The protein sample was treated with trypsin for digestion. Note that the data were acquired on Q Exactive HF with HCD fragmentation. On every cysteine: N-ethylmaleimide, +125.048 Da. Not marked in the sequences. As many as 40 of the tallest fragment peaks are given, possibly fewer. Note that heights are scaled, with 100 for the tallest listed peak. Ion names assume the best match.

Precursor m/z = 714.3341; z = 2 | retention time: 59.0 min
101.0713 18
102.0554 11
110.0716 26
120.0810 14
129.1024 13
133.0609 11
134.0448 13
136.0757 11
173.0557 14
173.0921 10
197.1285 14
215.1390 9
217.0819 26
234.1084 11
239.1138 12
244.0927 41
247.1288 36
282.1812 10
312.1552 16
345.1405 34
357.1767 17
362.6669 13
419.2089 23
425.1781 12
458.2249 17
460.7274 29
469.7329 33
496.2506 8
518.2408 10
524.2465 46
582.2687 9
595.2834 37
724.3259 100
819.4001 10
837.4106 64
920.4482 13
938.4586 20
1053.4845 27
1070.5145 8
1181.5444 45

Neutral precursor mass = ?
1426.654 Da, found by subtracting 1.00728 from the m/z and multiplying the difference by 2.

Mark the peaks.
imm. Q 101.0713, imm. E 102.0554, imm. H 110.0716, y1 134.0448, LT-H2O internal 197.1285, LT internal 215.1390, TD internal 217.0819, b2 239.1138, DQ internal 244.0927, y2 247.1288, TDQ internal 345.1405, y3-H2O 357.1767, b7++ 362.6669, b8++ 419.2089, b4 425.1781, LTDQ internal 458.2249, b9-H2O++ 460.7274, b9++ 469.7329, a5 496.2506, b10-H2O++ 518.2408, b5 524.2465, b11-H2O++ 582.2687, b6 595.2834, b7 724.3259, b8-H2O 819.4001, b8 837.4106, b9-H2O 920.4482, b9 938.4586, b10 1053.4845, b11 1181.5444

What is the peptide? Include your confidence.
1. HTDAVAELTDQLD [99%]